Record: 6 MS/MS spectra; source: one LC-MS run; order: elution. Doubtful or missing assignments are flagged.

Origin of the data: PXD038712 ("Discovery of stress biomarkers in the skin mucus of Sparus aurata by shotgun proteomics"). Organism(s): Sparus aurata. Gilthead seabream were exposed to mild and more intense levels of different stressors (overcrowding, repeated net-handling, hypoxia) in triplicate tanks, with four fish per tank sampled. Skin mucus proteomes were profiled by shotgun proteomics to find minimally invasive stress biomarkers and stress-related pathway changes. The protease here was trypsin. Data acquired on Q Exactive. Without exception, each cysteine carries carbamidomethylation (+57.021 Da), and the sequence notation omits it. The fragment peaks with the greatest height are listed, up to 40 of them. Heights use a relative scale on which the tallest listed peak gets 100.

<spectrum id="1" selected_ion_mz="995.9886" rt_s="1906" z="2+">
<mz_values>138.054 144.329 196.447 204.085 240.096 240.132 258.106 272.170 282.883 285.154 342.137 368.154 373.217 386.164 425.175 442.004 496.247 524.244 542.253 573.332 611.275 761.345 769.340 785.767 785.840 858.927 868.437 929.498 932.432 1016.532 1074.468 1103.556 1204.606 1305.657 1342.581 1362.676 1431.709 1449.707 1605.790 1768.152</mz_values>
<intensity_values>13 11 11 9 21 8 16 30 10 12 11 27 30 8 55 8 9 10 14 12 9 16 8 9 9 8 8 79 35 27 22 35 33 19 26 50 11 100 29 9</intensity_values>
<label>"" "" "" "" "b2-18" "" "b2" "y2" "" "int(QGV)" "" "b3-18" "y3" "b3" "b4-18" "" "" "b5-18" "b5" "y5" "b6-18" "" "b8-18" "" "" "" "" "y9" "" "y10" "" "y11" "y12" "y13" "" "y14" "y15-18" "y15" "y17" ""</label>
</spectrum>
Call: EQQGVSGTTSSPGTTTVTPR (99%)

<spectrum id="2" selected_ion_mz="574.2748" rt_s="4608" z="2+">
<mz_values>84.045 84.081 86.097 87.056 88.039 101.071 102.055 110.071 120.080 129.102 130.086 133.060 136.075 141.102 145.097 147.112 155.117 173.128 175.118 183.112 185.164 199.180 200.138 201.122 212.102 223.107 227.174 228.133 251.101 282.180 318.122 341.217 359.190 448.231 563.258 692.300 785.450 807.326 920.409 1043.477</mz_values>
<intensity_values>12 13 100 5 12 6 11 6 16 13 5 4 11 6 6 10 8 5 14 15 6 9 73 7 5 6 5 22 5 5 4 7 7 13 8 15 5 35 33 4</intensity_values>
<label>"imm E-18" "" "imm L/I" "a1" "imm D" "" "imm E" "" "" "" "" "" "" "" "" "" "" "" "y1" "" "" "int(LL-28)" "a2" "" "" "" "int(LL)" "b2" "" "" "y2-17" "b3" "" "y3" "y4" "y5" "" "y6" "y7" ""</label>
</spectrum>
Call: NLLDEDLCR (99%)

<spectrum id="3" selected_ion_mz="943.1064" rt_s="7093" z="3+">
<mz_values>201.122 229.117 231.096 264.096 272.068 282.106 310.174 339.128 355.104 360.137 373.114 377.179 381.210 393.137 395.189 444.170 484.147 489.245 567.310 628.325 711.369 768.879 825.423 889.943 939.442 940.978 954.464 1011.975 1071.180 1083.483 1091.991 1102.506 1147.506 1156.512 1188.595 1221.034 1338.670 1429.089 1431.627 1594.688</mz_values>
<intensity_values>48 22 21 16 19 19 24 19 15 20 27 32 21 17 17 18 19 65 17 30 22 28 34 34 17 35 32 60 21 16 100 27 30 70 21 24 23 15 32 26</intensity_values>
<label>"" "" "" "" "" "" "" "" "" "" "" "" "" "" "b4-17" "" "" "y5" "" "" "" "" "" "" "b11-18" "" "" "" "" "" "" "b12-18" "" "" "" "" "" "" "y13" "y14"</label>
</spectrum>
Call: QPVSVGGSGSTYIYGFMDSNYKPGMGK (60%); or something unlisted (40%)

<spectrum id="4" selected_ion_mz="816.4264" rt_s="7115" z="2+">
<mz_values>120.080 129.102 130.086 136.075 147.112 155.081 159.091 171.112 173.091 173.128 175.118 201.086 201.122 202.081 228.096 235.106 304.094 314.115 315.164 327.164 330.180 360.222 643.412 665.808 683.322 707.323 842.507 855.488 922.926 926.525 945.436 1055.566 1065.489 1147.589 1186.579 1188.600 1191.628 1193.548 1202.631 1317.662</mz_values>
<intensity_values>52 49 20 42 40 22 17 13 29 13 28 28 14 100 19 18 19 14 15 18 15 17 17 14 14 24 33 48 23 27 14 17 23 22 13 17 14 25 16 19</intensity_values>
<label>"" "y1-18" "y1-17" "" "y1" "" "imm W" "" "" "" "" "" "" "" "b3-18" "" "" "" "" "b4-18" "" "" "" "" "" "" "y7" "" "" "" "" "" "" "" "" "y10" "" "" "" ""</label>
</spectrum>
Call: ASSVVCADPSLLWVK (60%); or something unlisted (40%)

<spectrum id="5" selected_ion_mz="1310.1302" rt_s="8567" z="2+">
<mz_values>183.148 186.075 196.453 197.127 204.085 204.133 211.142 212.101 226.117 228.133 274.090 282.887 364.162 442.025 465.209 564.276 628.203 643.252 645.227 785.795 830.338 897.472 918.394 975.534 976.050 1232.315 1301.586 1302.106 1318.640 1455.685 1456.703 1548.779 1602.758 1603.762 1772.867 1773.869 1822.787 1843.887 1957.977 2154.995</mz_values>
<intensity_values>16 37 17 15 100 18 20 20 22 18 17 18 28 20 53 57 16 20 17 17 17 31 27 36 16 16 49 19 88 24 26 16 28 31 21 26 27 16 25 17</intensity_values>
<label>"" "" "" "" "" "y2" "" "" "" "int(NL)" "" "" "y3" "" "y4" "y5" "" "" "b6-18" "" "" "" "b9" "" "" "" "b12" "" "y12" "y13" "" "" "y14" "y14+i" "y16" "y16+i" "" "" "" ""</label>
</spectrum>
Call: CSNDSVLAAVFHPMDANLIVTCGK (90%)

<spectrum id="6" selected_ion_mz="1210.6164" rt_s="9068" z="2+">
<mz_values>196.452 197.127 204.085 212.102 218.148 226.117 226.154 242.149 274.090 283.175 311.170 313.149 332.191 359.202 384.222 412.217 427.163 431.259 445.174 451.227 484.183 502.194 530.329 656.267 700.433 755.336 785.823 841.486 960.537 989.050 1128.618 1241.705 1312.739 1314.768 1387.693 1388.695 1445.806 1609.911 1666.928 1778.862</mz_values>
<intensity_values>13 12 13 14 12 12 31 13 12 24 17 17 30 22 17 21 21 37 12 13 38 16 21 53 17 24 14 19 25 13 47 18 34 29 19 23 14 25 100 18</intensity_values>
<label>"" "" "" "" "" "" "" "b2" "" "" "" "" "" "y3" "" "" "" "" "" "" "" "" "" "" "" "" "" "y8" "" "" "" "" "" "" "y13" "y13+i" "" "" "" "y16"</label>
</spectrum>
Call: QLATDIDYLSNVMDALGLQPSR (60%); or something unlisted (40%)